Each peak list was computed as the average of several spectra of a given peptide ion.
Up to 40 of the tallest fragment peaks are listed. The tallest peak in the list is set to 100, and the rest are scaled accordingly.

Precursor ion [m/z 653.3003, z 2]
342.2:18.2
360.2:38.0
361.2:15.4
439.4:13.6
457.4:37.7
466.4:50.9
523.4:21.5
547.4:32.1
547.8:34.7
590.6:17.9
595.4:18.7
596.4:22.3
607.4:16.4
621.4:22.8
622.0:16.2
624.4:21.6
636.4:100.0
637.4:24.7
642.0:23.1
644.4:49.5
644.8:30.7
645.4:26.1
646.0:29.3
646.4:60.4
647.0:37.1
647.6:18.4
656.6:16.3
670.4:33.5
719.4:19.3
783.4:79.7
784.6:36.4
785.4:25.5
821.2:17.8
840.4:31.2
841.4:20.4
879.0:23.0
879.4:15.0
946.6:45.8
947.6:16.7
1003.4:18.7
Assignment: DPFYM(ox)GLYQR
Reliability: almost certain, 99%
Mods: oxidation on M5
Formula: C60H84N14O17S
Peak identities: 342.2 = b3-H2O+, 360.2 = b3+, 466.4 = y3+, 523.4 = b4+, 547.4 = y8++, 636.4 = y5+, 637.4 = y5+ 13C, 644.4 = precursor-H2O++, 670.4 = b5+, 783.4 = y6+, 784.6 = y6+ 13C, 840.4 = b7+, 841.4 = b7+ 13C, 946.6 = y7+, 947.6 = y7+ 13C, 1003.4 = b8+

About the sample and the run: Sampled organism(s): Danio rerio. Fragmentation method: CID. The fragment scans are low resolution (about ±0.5 m/z).